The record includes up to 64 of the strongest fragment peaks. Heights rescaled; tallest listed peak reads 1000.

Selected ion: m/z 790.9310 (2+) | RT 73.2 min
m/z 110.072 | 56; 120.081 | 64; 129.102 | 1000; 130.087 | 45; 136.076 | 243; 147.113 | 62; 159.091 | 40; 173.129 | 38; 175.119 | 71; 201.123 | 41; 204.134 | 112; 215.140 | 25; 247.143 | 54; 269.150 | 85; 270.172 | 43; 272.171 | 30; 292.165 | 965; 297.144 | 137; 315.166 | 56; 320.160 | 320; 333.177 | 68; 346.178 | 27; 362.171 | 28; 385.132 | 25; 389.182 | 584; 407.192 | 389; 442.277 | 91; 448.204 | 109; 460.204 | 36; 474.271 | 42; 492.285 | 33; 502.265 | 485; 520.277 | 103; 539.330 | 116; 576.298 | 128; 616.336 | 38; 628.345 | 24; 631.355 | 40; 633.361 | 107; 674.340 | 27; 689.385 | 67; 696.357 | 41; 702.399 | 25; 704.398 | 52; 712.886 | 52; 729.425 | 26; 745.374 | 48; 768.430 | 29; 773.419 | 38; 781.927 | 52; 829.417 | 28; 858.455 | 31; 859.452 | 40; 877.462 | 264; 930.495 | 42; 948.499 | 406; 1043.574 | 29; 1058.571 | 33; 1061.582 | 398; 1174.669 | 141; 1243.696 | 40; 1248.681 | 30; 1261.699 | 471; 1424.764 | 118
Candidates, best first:
#1 (+57.02)-VYSILASTLKDEGK	0.80
#2 another sequence or form	0.20
Peaks accounted for: 129.102 a1, 130.087 y1-NH3, 136.076 immonium Y, 147.113 y1, 173.129 internal SI-CO, 201.123 internal SI, 204.134 y2, 215.140 internal TL, 292.165 a2, 315.166 y3-H2O, 320.160 b2, 333.177 y3, 389.182 b3-H2O, 407.192 b3, 448.204 y4, 492.285 a4, 502.265 b4-H2O, 520.277 b4, 576.298 y5, 616.336 b11-NH3++, 631.355 y12++, 633.361 b5, 689.385 y6, 704.398 b6, 712.886 y13++, 773.419 b7-H2O, 781.927 p-H2O++, 859.452 y8-H2O, 877.462 y8, 930.495 y9-H2O, 948.499 y9, 1043.574 y10-H2O, 1061.582 y10, 1174.669 y11, 1243.696 y12-H2O, 1248.681 b11, 1261.699 y12, 1424.764 y13

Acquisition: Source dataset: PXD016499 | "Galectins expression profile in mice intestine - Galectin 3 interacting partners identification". This sample is of Mus musculus origin. Proteins were digested with trypsin. The fragmentation method was HCD.